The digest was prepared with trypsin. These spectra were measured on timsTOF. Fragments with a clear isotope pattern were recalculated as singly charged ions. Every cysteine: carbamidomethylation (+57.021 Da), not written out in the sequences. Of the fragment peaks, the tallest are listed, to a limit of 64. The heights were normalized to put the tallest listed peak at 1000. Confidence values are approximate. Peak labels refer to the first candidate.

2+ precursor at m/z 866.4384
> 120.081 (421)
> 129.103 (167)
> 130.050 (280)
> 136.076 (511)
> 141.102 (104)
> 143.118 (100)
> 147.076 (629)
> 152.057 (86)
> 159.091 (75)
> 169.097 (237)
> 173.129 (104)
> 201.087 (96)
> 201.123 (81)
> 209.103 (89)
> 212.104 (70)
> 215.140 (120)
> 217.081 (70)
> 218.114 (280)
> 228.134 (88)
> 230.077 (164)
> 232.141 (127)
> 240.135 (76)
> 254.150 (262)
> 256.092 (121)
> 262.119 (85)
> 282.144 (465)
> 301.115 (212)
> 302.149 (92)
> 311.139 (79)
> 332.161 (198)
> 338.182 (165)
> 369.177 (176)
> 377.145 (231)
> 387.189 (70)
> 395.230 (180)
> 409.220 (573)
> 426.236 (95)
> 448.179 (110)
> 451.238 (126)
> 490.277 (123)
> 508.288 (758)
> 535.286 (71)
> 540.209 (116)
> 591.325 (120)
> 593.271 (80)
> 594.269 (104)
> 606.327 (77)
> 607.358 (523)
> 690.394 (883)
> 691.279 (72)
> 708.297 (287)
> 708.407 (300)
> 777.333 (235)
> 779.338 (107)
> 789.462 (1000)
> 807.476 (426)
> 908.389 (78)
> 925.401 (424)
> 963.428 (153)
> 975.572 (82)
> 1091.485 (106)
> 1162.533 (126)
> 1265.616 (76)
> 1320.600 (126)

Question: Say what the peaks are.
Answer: 120.081 is F immonium, 130.050 is y1-NH3, 136.076 is Y immonium, 141.102 is int PA-CO, 147.076 is y1, 169.097 is int PA, 173.129 is a2, 201.087 is y2-NH3, 201.123 is b2, 209.103 is int HA, 218.114 is y2, 230.077 is int ND, 262.119 is int FN, 301.115 is int NDA, 311.139 is int YF, 332.161 is int PAY, 338.182 is b3, 377.145 is int FND, 395.230 is b8-H2O^2, 409.220 is b4, 448.179 is int FNDA, 490.277 is b5-H2O, 508.288 is b5, 540.209 is int YFND, 593.271 is int PAYFN, 607.358 is b6, 690.394 is b7-H2O, 708.297 is int PAYFND, 708.407 is b7, 789.462 is b8-H2O, 807.476 is b8, 925.401 is y8

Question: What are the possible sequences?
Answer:
1. VTHAVVTVPAYFNDAQ (confidence 99%)